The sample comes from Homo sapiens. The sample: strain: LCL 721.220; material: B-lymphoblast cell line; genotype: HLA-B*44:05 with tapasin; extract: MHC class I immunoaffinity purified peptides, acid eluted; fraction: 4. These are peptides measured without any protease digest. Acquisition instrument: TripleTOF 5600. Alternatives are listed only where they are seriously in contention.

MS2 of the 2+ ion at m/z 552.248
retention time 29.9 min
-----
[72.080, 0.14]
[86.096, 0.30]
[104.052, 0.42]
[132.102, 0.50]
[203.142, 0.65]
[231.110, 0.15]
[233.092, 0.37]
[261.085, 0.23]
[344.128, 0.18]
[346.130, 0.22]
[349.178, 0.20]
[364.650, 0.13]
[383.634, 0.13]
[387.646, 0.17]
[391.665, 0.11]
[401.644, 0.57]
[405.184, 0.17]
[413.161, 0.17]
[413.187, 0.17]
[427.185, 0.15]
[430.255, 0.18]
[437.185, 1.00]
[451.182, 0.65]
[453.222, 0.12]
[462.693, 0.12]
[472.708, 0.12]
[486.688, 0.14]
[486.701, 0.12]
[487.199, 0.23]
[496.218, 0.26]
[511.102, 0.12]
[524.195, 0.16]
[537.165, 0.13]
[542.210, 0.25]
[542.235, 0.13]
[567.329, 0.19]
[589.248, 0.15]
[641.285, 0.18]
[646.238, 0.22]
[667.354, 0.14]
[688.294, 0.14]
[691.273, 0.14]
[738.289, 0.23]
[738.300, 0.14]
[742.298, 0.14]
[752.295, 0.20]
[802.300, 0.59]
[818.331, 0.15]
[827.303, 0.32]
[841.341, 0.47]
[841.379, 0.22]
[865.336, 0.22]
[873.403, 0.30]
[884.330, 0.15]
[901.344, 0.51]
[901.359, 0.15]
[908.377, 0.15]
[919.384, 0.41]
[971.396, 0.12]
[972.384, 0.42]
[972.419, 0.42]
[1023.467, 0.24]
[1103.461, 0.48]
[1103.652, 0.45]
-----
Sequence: MEEM[Oxidation]HQVAI (confidence 80%) or M[Oxidation]EEMHQVAI (confidence 10%)
Same sequence; the site is what is uncertain.
Protein: Nuclear pore complex protein Nup85 (NUP85, Q9BW27) | Species: Homo sapiens
Peak identities for the first candidate:
m/z 132.102: y1
m/z 203.142: y2
m/z 567.329: y5
m/z 537.165: b4
m/z 802.300: b6
m/z 401.644: b6++
m/z 901.359: b7
m/z 451.182: b7++
m/z 972.384: b8
m/z 486.701: b8++
m/z 738.289: b6-CH4SO
m/z 884.330: b7-NH3
m/z 233.092: a2
m/z 413.161: internal M[Oxidation]HQ
m/z 72.080: immonium V
m/z 86.096: immonium L/I
m/z 104.052: immonium M